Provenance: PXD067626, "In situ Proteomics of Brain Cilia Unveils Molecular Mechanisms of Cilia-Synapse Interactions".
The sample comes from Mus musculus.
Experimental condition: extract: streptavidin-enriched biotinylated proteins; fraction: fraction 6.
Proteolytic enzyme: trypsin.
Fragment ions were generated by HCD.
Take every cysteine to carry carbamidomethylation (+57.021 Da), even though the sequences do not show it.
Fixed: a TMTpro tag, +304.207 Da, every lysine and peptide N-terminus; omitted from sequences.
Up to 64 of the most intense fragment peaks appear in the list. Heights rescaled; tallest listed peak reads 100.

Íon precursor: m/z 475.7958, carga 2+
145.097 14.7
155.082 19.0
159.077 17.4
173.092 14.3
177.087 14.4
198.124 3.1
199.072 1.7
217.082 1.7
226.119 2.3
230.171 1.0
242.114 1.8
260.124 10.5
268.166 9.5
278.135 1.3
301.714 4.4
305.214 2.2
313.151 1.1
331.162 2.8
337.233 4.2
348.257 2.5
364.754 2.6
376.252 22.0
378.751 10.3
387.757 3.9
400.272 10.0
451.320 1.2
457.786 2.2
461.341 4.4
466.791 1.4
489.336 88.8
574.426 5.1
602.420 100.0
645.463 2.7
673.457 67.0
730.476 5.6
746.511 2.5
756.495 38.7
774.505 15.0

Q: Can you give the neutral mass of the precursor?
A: With 1.00728 as the proton mass, (m/z − 1.00728) × 2 = 949.577 Da.

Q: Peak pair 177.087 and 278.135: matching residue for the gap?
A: Gap of 101.048 observed, consistent with residue mass 101.048 for threonine (T).

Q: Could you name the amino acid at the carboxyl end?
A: Serine, S.

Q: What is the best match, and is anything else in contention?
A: ALLATAS (prob. 0.98)

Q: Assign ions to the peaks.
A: 145.10 [int AT-CO] | 155.08 [int AT-H2O] | 159.08 [y2-H2O] | 173.09 [int AT] | 177.09 [y2] | 260.12 [y3-H2O] | 278.14 [y3] | 305.21 [whole tag] | 331.16 [y4-H2O] | 348.26 [a1] | 376.25 [b1] | 461.34 [a2] | 466.79 [p-H2O 2+] | 489.34 [b2] | 574.43 [a3] | 602.42 [b3] | 645.46 [a4] | 673.46 [b4] | 746.51 [a5] | 756.50 [b5-H2O] | 774.51 [b5]

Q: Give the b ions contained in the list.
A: b1, b2, b3, b4 and b5.